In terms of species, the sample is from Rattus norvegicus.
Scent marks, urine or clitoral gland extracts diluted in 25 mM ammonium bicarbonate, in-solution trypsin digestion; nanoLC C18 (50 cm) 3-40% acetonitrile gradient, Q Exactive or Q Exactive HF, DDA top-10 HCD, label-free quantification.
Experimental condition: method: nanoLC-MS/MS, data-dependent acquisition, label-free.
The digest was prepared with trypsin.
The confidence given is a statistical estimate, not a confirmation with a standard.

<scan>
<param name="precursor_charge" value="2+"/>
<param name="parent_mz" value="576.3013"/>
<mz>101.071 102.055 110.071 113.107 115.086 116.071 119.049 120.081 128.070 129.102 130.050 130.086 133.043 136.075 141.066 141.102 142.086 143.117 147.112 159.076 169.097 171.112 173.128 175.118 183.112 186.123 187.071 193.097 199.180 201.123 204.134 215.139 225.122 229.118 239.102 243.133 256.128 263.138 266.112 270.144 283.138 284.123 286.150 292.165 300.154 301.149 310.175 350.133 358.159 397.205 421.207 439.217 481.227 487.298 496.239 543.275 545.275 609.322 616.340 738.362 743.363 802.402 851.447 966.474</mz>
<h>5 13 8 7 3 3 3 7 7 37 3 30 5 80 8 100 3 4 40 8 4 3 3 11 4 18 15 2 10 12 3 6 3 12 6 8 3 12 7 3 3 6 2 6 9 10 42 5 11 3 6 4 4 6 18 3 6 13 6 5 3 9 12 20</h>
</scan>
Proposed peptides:
1) [Carbamidomethyl]-KDLEIGEYK 0.80
2) K[Carbamidomethyl]DLEIGEYK 0.10
From protein: Cadherin-1 (Cdh1, Q9R0T4)
Protein positions: 660-668
Observed mass: 1150.588 Da
Labelled peaks (first sequence): 147.112: y1 +K | 310.175: y2 +Y | 439.217: y3 +E | 496.239: y4 +G | 609.322: y5 +I | 738.362: y6 +E | 851.447: y7 +L | 966.474: y8 +D | 186.123: b1 +[Carbamidomethyl]-K | 301.149: b2 +D | 543.275: b4 +LE | 129.102: y1-H2O | 130.086: y1-NH3 | 292.165: y2-H2O | 421.207: y3-H2O | 283.138: b2-H2O | 284.123: b2-NH3 | 397.205: b3-NH3 | 263.138: b4-H2O 2+ | 143.117: int IG-CO | 159.076: int GE-CO | 171.112: int IG | 187.071: int GE | 201.123: int DL-CO | 215.139: int LE-CO | 225.122: int LE-H2O | 229.118: int DL | 243.133: int LE | 300.154: int EIG | 350.133: int GEY | 358.159: int DLE | 102.055: imm(E) | 136.075: imm(Y)